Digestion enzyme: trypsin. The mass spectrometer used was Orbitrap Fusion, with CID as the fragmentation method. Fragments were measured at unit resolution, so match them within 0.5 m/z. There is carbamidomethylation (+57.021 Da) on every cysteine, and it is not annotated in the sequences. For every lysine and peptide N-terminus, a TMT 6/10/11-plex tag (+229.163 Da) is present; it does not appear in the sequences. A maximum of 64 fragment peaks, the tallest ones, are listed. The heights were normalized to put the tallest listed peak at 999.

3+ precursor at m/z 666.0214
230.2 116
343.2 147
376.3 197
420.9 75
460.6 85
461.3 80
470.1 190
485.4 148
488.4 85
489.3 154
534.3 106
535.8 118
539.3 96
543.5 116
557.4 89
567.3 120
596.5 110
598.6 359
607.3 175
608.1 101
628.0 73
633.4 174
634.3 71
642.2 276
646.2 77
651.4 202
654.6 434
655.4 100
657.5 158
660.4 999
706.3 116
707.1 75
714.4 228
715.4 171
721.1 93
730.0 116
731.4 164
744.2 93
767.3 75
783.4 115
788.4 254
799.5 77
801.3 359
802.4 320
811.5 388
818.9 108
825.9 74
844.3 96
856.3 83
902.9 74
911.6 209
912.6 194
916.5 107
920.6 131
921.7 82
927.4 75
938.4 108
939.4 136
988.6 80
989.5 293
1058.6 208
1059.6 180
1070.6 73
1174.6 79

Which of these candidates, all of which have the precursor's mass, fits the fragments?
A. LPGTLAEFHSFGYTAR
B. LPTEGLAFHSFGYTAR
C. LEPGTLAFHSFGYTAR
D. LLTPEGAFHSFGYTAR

Chosen: D (LLTPEGAFHSFGYTAR). Totals of matched b and y ions: 14 for A, 13 for B, 13 for C and 17 for D.

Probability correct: 99%
Identified fragments:
m/z 343.2: b1
m/z 420.9: b6^2
m/z 470.1: y8^2
m/z 543.5: y9^2
m/z 557.4: b3
m/z 567.3: y5
m/z 598.6: b9^2
m/z 607.3: y11^2
m/z 642.2: b10^2
m/z 654.6: b4
m/z 655.4: b4 iso1
m/z 660.4: precursor-H2O^3
m/z 714.4: y6
m/z 744.2: b12^2
m/z 783.4: b5 or y7-H2O
m/z 801.3: y7
m/z 911.6: b7 or b15^2
m/z 938.4: y8
m/z 1058.6: b8